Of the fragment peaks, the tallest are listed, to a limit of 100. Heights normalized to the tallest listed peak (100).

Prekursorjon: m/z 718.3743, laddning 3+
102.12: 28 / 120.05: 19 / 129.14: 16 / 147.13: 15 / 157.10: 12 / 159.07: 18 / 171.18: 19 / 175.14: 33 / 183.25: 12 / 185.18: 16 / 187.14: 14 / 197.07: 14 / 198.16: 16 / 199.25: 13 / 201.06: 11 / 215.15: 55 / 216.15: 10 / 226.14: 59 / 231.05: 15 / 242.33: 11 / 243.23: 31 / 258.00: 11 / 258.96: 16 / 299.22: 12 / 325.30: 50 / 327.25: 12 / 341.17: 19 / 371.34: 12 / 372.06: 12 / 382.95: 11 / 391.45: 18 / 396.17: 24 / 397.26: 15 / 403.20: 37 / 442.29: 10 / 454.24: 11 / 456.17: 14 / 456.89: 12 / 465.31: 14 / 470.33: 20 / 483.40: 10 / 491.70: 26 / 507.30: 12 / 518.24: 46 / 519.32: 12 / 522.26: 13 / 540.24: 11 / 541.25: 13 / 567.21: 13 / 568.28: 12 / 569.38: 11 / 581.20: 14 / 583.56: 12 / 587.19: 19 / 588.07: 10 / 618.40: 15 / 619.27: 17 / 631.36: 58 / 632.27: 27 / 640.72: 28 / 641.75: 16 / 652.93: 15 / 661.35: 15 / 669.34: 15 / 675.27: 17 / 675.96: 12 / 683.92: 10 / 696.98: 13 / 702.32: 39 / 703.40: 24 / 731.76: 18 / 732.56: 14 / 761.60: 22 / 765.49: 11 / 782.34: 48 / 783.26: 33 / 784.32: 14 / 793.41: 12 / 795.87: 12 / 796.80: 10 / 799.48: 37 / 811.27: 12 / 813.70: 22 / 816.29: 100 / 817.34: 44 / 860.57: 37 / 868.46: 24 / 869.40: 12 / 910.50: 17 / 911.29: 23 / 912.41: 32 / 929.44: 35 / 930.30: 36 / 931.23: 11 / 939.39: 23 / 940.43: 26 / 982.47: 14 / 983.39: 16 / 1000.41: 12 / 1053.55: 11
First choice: EIPQVAGSLEEALNALDLDR
Probability: 99%
Runners-up: none close
Mods: none
Chemical formula: C92H153N25O34
Calculated mass: 2152.1012 Da
Share of listed intensity explained: 32%
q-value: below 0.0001
Observed mass: 2152.101 Da
Ion assignments: {"157.10": "y1-H2O", "175.14": "y1", "215.15": "a2", "243.23": "b2", "403.20": "y3", "518.24": "y4", "519.32": "y4 isotope", "567.21": "b5", "631.36": "y5", "632.27": "y5 isotope", "669.34": "b13 2+", "702.32": "y6", "782.34": "b8", "816.29": "y7", "817.34": "y7 isotope", "912.41": "y8-NH3", "929.44": "y8", "982.47": "y9-H2O"}

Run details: Source organism: Salmonella phage SPN3US. The study asks whether mass spectrometry can characterise the proteome of the giant Salmonella phage SPN3US during liquid infection of Salmonella Typhimurium. Cultures were infected with phage or mock-infected with buffer and sampled at several time points after infection. Whole-cell proteins were separated by SDS-PAGE and each lane was cut into slices for LC-MS/MS. Experimental condition: material: cells; medium: M9CA medium with glucose. Digestion enzyme: trypsin. Measured on Orbitrap Fusion Lumos. The fragment scans are low resolution (about ±0.5 m/z).